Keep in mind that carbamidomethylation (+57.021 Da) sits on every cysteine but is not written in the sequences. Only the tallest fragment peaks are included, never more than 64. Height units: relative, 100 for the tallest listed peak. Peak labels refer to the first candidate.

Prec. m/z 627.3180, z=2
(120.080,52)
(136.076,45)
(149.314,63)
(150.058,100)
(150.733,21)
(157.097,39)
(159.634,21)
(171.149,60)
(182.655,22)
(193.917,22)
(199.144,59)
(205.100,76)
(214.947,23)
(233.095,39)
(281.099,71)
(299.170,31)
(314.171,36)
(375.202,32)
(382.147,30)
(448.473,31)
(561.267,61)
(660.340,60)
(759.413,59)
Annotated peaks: 150.058 (y1); 281.099 (y2); 382.147 (y3); 199.144 (b2); 314.171 (b3); 759.413 (b7); 171.149 (a2); 205.100 (TM-CO internal); 233.095 (TM internal); 299.170 (LNA internal); 375.202 (FLN internal); 120.080 (imm(F))
Best match: VVDFLNAITMM
Confidence: 99%
Chemical formula: C56H92N12O16S2
Theoretical neutral mass: 1252.6196 Da
Error: +1.5 ppm
Cleavages seen: 6 of 10
Precursor neutral mass: 1252.621 Da
Stretches of unproven order: F4-A7

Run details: Sampled organism(s): Staphylococcus aureus. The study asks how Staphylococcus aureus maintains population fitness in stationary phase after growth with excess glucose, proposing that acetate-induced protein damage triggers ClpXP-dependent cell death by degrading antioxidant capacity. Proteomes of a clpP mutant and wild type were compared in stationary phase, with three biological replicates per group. Cleavage enzyme: trypsin. What were the spectra measured on? Orbitrap Fusion Lumos.